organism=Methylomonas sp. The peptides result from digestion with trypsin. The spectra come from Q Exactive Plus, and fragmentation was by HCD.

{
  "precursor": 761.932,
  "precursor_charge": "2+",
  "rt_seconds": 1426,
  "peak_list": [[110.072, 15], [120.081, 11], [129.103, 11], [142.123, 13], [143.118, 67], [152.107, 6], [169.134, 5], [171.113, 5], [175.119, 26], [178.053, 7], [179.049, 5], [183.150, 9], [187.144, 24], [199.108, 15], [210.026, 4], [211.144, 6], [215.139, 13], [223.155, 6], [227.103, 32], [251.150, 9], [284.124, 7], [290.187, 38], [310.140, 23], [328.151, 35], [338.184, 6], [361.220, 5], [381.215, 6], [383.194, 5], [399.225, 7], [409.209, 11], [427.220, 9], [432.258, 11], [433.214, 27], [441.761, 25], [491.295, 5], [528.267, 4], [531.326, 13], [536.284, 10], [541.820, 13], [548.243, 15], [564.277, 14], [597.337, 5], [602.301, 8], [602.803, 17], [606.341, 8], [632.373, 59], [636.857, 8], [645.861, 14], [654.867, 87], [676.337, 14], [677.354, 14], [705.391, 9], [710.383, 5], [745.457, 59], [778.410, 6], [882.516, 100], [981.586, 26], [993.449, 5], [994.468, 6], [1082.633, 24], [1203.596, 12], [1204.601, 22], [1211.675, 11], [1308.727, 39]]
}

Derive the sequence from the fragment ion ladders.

From precursor m/z 761.932 and charge 2+, the neutral mass comes to 1521.849 Da.

y ladder (C-terminus first), start = water + proton (19.018):
y1 175.119: +156.101 = R
y3 361.220: +186.101 = possibly S + V (order not shown)
y4 432.258: +71.038 = A
y5 531.326: +99.068 = V
y6 632.373: +101.047 = T
y7 745.457: +113.084 = L/I
y8 882.516: +137.059 = H
y9 981.586: +99.070 = V
y10 1082.633: +101.047 = T
y11 1211.675: +129.042 = E
y12 1308.727: +97.052 = P
The whole peptide (MH+) lies 214.13 above the last y ion, matching possibly L/I + T (order not shown)

b series, read from the N-terminus, starting from a proton (1.007):
b2 215.139: +214.132 = possibly L/I + T (order not shown)
b? 778.410: +563.271 = an unassigned stretch

Putting the steps together: [gap 214.132]PETVHLTVA[gap 186.101]R. This is not a full sequence. Mass does not tell L from I, so L stands for either.

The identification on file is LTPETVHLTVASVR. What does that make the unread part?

214.132: LT, 214.132 by calculation
186.101: SV, 186.100 by calculation
The peptide's calculated mass is 1521.851 Da.

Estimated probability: 99%
Fragment annotation: 110.072 [H immonium] | 143.118 [internal VA-CO] | 171.113 [internal VA] | 175.119 [y(1)+] | 187.144 [a(2)+] | 199.108 [internal TP] | 215.139 [b(2)+] | 223.155 [internal HL-CO] | 227.103 [internal PE] | 251.150 [internal HL] | 310.140 [internal TPE-H2O] | 328.151 [internal TPE] | 338.184 [internal TVH] | 361.220 [y(3)+] | 427.220 [internal PETV] | 432.258 [y(4)+] | 441.761 [y(8)++] | 491.295 [y(9)++] | 531.326 [y(5)+] | 541.820 [y(10)++] | 564.277 [internal PETVH] | 597.337 [y(11)-H2O++] | 606.341 [y(11)++] | 632.373 [y(6)+] | 645.861 [y(12)-H2O++] | 654.867 [y(12)++] | 705.391 [y(13)++] | 745.457 [y(7)+] | 778.410 [b(7)+] | 882.516 [y(8)+] | 981.586 [y(9)+] | 1082.633 [y(10)+] | 1211.675 [y(11)+] | 1308.727 [y(12)+]